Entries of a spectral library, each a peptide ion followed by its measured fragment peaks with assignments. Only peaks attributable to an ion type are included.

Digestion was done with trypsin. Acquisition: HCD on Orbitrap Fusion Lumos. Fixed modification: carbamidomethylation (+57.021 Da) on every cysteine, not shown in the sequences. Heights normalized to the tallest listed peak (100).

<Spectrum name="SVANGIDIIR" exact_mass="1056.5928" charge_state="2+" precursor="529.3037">
<mass>86.097 87.056 159.113 175.120 187.108 258.146 516.316 686.422 800.465 871.501</mass>
<i>100 6 38 10 14 5 7 7 7 16</i>
<ann>"imm L/I" "imm N" "a2" "y1" "b2" "b3" "y4" "y6" "y7" "y8"</ann>
</Spectrum>
Probability: 0.99

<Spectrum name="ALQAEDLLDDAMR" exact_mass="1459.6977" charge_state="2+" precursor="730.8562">
<mass>101.071 104.053 157.134 175.120 185.129 313.188 377.198 492.225 607.253 629.792 720.337 723.365 833.419 836.455 948.447 1077.489 1148.526</mass>
<i>76 30 100 89 48 54 42 40 61 41 68 29 51 51 72 57 95</i>
<ann>"imm Q" "imm M" "a2" "y1" "b2" "b3" "y3" "y4" "y5" "y11-H2O++" "y6" "b7-H2O" "y7" "b8-H2O" "y8" "y9" "y10"</ann>
</Spectrum>
Probability: 0.99

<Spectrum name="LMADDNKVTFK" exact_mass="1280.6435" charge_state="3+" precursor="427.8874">
<mass>104.053 120.081 129.103 130.087 147.114 217.138 294.183 368.723 377.219 395.231 426.237 483.751 494.300 519.269 584.790 851.464 966.491</mass>
<i>18 76 100 30 46 48 17 10 10 19 10 17 14 42 15 10 12</i>
<ann>"imm M" "imm F" "y1-H2O" "y1-NH3" "y1" "a2" "y2" "y6++" "y3-H2O" "y3" "y7++" "y8++" "y4" "y9++" "y10++" "y7" "y8"</ann>
</Spectrum>
Probability: 0.99